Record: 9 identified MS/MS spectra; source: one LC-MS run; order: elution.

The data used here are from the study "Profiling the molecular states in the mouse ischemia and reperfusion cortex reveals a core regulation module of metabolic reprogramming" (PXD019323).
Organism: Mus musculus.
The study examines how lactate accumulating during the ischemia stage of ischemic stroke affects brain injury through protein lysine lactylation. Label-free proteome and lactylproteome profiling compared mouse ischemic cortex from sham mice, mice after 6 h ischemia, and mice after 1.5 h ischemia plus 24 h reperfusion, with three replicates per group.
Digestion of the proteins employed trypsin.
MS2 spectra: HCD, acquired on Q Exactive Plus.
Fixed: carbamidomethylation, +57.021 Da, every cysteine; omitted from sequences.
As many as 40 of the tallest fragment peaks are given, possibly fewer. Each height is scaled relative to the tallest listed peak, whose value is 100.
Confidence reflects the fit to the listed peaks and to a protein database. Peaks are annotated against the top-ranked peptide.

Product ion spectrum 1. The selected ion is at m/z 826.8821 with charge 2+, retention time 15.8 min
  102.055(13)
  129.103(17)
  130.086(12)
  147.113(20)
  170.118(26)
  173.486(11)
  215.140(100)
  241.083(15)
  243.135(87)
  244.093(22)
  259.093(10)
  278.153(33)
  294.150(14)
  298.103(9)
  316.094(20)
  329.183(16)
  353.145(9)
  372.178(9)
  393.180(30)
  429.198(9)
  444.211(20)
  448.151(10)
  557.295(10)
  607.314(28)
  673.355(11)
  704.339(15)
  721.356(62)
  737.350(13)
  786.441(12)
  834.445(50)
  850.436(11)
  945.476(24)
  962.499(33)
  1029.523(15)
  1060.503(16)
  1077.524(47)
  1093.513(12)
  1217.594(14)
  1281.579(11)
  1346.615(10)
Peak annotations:
147.11 y1+ +K
278.15 y2+ +M
393.18 y3+ +D
607.31 y4+ +K[+86.0368]
721.36 y5+ +N
834.45 y6+ +I
962.50 y7+ +Q
1077.52 y8+ +D
1281.58 y10+ +GM[+15.9949]
243.14 b2+ +IE
372.18 b3+ +E
429.20 b4+ +G
129.10 y1-H2O+
130.09 y1-NH3+
945.48 y7-NH3+
1060.50 y8-NH3+
215.14 a2+
241.08 int(EE-H2O)
244.09 int(DQ)
259.09 int(EE)
329.18 int(NK[+86.0368])
444.21 int(NK[+86.0368]D)
448.15 int(GM[+15.9949]DQ)
557.30 int(INK[+86.0368]D)
102.06 Imm-E
Plausible peptides:
* IEEGM[+15.9949]DQINK[+86.0368]DMK [strong]
Modifications: oxidation on M5 and hydroxyisobutyrylation on K10
Calculated mass: 1651.7433 Da
Intensity explained: 78%
Bond coverage: 11 of 12
Taxon: Mus musculus
Measured neutral mass: 1651.750 Da

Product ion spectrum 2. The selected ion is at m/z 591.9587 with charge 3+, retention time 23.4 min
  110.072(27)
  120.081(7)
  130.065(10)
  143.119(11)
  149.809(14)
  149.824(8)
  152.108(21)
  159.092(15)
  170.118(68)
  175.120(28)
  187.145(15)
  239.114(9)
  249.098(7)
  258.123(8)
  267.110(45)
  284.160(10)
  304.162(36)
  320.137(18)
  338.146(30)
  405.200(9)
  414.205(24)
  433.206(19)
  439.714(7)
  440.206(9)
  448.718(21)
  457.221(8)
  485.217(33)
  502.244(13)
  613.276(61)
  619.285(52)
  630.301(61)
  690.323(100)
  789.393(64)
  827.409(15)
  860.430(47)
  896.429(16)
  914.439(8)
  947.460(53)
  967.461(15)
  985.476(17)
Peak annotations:
175.12 y1+ +R
304.16 y2+ +E
433.21 y3+ +E
619.29 y4+ +W
690.32 y5+ +A
789.39 y6+ +V
860.43 y7+ +A
947.46 y8+ +S
267.11 b2+ +HE
338.15 b3+ +A
485.22 b4+ +F
613.28 b5+ +Q
827.41 b6+ +K[+86.0368]
414.21 b6++
914.44 b7+ +S
985.48 b8+ +A
249.10 b2-H2O+
320.14 b3-H2O+
405.20 b6-H2O++
896.43 b7-H2O+
448.72 b7-H2O++
967.46 b8-H2O+
239.11 a2+
457.22 a4+
258.12 int(AW)
110.07 Imm-H
120.08 Imm-F
159.09 Imm-W
Plausible peptides:
* HEAFQK[+86.0368]SAVAWEER [strong]
Modifications: hydroxyisobutyrylation on K6
Calculated mass: 1772.8482 Da
Intensity explained: 76%
Bond coverage: 12 of 13
Taxon: Mus musculus
Measured neutral mass: 1772.854 Da

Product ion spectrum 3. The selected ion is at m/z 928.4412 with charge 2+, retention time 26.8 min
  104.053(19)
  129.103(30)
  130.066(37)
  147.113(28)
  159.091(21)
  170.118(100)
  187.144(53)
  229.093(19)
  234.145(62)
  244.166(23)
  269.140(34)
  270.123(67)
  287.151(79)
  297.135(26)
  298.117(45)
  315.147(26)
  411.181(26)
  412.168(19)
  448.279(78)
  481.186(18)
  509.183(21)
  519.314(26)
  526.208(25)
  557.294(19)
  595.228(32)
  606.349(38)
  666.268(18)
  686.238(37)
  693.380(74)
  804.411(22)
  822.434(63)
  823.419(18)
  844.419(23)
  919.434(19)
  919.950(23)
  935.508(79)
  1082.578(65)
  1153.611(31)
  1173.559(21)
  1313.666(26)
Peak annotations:
147.11 y1+ +K
234.15 y2+ +S
448.28 y3+ +K[+86.0368]
519.31 y4+ +A
606.35 y5+ +S
693.38 y6+ +S
822.43 y7+ +E
935.51 y8+ +L
1082.58 y9+ +F
1153.61 y10+ +A
315.15 b2+ +QW
129.10 y1-H2O+
804.41 y7-H2O+
297.14 b2-H2O+
298.12 b2-NH3+
411.18 b3-H2O+
412.17 b3-NH3+
526.21 b4-NH3+
686.24 b5-NH3+
287.15 a2+
919.43 parent-H2O++
229.09 int(NN)
159.09 Imm-W
Plausible peptides:
* QWNNCAFLESSAK[+86.0368]SK [strong]
Modifications: hydroxyisobutyrylation on K13
Calculated mass: 1854.8570 Da
Intensity explained: 63%
Bond coverage: 11 of 14
Taxon: Mus musculus
Measured neutral mass: 1854.868 Da

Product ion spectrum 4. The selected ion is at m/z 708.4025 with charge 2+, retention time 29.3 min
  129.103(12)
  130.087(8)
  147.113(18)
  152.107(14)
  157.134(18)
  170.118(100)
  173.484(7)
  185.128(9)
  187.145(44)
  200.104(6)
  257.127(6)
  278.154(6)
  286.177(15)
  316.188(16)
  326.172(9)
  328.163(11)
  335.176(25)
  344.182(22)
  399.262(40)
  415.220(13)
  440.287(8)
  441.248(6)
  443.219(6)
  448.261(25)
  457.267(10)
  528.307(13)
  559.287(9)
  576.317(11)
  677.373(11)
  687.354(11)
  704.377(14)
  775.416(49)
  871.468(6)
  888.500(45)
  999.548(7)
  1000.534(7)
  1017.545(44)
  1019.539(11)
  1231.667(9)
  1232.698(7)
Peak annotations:
147.11 y1+ +K
278.15 y2+ +M
335.18 y3+ +G
448.26 y4+ +L
576.32 y5+ +Q
704.38 y6+ +Q
775.42 y7+ +A
888.50 y8+ +I
1017.55 y9+ +E
1231.67 y10+ +K[+86.0368]
185.13 b2+ +LA
399.26 b3+ +K[+86.0368]
528.31 b4+ +E
129.10 y1-H2O+
130.09 y1-NH3+
559.29 y5-NH3+
687.35 y6-NH3+
344.18 y6-NH3++
871.47 y8-NH3+
157.13 a2+
200.10 int(AQ)
257.13 int(QQ)
286.18 int(AK[+86.0368])
328.16 int(AQQ)
415.22 int(AK[+86.0368]E)
441.25 int(IAQQ)
457.27 int(K[+86.0368]EI)
Plausible peptides:
* LAK[+86.0368]EIAQQLGMK [strong]
Modifications: hydroxyisobutyrylation on K3
Calculated mass: 1414.7854 Da
Intensity explained: 65%
Bond coverage: 10 of 11
Taxon: Mus musculus
Measured neutral mass: 1414.790 Da

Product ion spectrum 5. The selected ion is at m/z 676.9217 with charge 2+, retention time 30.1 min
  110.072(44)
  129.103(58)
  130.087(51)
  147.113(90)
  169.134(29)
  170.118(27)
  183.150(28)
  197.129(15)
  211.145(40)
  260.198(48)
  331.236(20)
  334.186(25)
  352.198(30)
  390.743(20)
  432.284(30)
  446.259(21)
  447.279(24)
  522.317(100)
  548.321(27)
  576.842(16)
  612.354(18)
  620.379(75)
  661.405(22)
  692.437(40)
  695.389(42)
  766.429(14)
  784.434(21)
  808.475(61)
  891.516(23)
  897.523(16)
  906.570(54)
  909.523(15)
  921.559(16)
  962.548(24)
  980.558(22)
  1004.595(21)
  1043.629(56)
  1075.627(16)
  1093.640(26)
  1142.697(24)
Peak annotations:
147.11 y1+ +K
260.20 y2+ +L
331.24 y3+ +A
432.28 y4+ +T
692.44 y6+ +FI
906.57 y7+ +K[+86.0368]
1043.63 y8+ +H
522.32 y8++
1142.70 y9+ +V
620.38 y10++ +P
211.15 b2+ +IP
661.41 b5+ +VHK[+86.0368]
808.48 b6+ +F
921.56 b7+ +I
1093.64 b9+ +TA
129.10 y1-H2O+
130.09 y1-NH3+
1004.60 b8-H2O+
1075.63 b9-H2O+
183.15 a2+
169.13 int(PV-CO)
197.13 int(PV)
334.19 int(PVH)
352.20 int(HK[+86.0368])
548.32 int(PVHK[+86.0368])
612.35 int(HK[+86.0368]FI)
695.39 int(PVHK[+86.0368]F)
110.07 Imm-H
Plausible peptides:
* IPVHK[+86.0368]FITALK [strong]
Modifications: hydroxyisobutyrylation on K5
Calculated mass: 1351.8228 Da
Intensity explained: 82%
Bond coverage: 10 of 10
Taxon: Mus musculus
Measured neutral mass: 1351.829 Da

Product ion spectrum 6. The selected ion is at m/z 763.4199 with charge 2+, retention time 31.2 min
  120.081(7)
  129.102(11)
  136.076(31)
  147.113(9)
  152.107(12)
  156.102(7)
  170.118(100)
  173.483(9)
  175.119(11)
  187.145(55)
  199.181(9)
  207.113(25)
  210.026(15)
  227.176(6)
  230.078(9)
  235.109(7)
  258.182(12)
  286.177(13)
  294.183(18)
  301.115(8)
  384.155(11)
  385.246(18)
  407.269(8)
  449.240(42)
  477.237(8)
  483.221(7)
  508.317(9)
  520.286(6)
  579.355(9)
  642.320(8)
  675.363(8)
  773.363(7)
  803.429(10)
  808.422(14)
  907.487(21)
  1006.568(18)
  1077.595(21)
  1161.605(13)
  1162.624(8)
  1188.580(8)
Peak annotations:
147.11 y1+ +K
294.18 y2+ +F
407.27 y3+ +I
508.32 y4+ +T
579.36 y5+ +A
808.42 y7+ +ND
907.49 y8+ +V
1006.57 y9+ +V
1077.60 y10+ +A
235.11 b2+ +AY
449.24 b3+ +K[+86.0368]
520.29 b4+ +A
129.10 y1-H2O+
207.11 a2+
286.18 int(ATI)
301.12 int(NDA)
385.25 int(K[+86.0368]AV)
120.08 Imm-F
136.08 Imm-Y
Plausible peptides:
* AYK[+86.0368]AVVNDATIFK [strong]
Modifications: hydroxyisobutyrylation on K3
Calculated mass: 1524.8188 Da
Intensity explained: 47%
Bond coverage: 10 of 12
Taxon: Mus musculus
Measured neutral mass: 1524.825 Da

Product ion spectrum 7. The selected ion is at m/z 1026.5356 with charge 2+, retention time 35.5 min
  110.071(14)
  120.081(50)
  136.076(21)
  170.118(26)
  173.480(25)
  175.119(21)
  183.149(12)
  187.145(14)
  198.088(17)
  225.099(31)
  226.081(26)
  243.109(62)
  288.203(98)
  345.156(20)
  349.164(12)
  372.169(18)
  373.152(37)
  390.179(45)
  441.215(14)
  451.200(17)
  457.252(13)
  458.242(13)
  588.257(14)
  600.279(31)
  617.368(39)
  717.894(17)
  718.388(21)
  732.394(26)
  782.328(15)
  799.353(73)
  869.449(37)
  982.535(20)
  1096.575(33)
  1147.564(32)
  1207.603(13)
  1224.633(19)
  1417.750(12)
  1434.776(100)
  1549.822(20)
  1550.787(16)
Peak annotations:
175.12 y1+ +R
288.20 y2+ +L
617.37 y4+ +K[+86.0368]D
732.39 y5+ +D
869.45 y6+ +H
982.54 y7+ +L
1096.58 y8+ +N
1224.63 y9+ +Q
1434.78 y11+ +PL
717.89 y11++
1549.82 y12+ +D
243.11 b2+ +QN
390.18 b3+ +F
1207.60 y9-NH3+
1417.75 y11-NH3+
225.10 b2-H2O+
226.08 b2-NH3+
372.17 b3-H2O+
373.15 b3-NH3+
600.28 b5-H2O+
110.07 Imm-H
120.08 Imm-F
Plausible peptides:
* QNFIDPLQNLHDK[+86.0368]DLR [strong]
Modifications: hydroxyisobutyrylation on K13
Calculated mass: 2051.0436 Da
Intensity explained: 67%
Bond coverage: 12 of 15
Taxon: Mus musculus
Measured neutral mass: 2051.057 Da

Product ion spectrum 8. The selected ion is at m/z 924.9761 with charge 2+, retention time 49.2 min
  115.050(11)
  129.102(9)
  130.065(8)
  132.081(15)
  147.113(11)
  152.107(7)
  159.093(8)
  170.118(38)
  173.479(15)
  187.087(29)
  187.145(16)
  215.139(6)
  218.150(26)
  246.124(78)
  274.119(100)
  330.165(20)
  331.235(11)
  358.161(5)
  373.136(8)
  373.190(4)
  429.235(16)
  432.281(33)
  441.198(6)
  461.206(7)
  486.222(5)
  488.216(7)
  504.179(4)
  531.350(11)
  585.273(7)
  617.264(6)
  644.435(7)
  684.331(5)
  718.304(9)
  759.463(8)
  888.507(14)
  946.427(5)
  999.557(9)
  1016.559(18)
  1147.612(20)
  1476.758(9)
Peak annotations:
147.11 y1+ +K
218.15 y2+ +A
331.24 y3+ +L
432.28 y4+ +T
531.35 y5+ +V
644.44 y6+ +L
759.46 y7+ +D
888.51 y8+ +E
1016.56 y9+ +Q
1147.61 y10+ +M
1476.76 y12+ +DK[+86.0368]
274.12 b2+ +SW
373.19 b3+ +V
488.22 b4+ +D
129.10 y1-H2O+
684.33 b5-H2O+
246.12 a2+
187.15 int(TL-CO)
215.14 int(TL)
330.17 int(DK[+86.0368])
358.16 int(EDL)
373.14 int(QED)
429.24 int(VDK[+86.0368])
461.21 int(DK[+86.0368]M)
486.22 int(QEDL)
504.18 int(MQED)
159.09 Imm-W
Plausible peptides:
* SWVDK[+86.0368]MQEDLVTLAK [strong]
Modifications: hydroxyisobutyrylation on K5
Calculated mass: 1847.9339 Da
Intensity explained: 74%
Bond coverage: 13 of 14
Taxon: Mus musculus
Measured neutral mass: 1847.938 Da

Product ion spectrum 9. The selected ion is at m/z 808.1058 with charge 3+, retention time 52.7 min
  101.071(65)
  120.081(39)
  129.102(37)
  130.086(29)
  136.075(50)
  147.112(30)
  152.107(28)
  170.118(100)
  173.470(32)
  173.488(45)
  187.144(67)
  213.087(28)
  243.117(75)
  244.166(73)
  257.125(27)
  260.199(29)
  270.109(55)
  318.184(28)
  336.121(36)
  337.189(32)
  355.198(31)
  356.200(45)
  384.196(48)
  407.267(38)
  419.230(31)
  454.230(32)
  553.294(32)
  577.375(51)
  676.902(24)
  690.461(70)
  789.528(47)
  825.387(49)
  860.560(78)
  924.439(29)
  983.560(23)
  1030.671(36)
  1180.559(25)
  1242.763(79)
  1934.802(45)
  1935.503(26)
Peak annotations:
147.11 y1+ +K
260.20 y2+ +L
407.27 y3+ +F
577.38 y5+ +GI
690.46 y6+ +L
789.53 y7+ +V
860.56 y8+ +A
1030.67 y10+ +GL
1242.76 y12+ +PD
336.12 b3+ +YGD
825.39 b7+
924.44 b8+ +V
1180.56 b10+ +QQ
129.10 y1-H2O+
130.09 y1-NH3+
676.90 y13-H2O++
213.09 int(PD)
257.13 int(QQ)
270.11 int(PDG)
318.18 int(GIF)
419.23 int(FGK[+86.0368])
454.23 int(PDGLA)
101.07 Imm-Q
120.08 Imm-F
136.08 Imm-Y
Plausible peptides:
* YGDFGK[+86.0368]AVQQPDGLAVLGIFLK [strong]
Modifications: hydroxyisobutyrylation on K6
Calculated mass: 2421.2944 Da
Intensity explained: 60%
Bond coverage: 12 of 21
Taxon: Mus musculus
Measured neutral mass: 2421.296 Da